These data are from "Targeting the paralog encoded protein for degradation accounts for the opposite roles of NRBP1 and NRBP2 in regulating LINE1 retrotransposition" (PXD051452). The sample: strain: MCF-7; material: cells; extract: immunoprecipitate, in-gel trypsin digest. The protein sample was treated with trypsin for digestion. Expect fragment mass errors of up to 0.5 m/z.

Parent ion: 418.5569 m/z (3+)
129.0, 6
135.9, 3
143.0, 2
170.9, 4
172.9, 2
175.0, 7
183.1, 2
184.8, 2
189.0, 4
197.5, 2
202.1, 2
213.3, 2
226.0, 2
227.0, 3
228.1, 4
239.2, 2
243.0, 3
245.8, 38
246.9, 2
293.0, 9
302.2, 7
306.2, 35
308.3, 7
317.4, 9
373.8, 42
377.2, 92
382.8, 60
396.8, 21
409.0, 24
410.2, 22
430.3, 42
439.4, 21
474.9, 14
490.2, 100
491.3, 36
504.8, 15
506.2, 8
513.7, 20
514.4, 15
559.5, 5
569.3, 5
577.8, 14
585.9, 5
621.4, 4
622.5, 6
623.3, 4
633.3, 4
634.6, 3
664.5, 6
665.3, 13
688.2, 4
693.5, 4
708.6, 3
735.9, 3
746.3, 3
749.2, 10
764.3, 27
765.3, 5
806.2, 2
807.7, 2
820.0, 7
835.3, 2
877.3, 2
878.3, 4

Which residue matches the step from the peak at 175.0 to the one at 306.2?
A difference of 131.2 is observed; it matches methionine (M), residue mass 131.0.

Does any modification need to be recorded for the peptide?
Yes. What should be reported: methylation on E6.

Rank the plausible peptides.
VKYETE[Methyl]LAMR (90%)

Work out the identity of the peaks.
175.0 (y1), 228.1 (b2), 245.8 (y4^2), 306.2 (y2), 317.4 (y5^2), 373.8 (b6-18^2), 377.2 (y3), 382.8 (b6^2), 430.3 (b7-18^2), 439.4 (b7^2), 474.9 (b8^2), 490.2 (y4), 491.3 (y4+i), 504.8 (y8-18^2), 513.7 (y8^2), 577.8 (y9^2), 621.4 (b5), 633.3 (y5), 746.3 (b6-18), 764.3 (b6), 765.3 (b6+i)

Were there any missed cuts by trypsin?
1: after K2.

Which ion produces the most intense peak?
The peak at m/z 490.2 belongs to y4, i.e. the last 4 residues (LAMR), charge 1+.

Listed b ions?
b2, b5, b6, b7 and b8.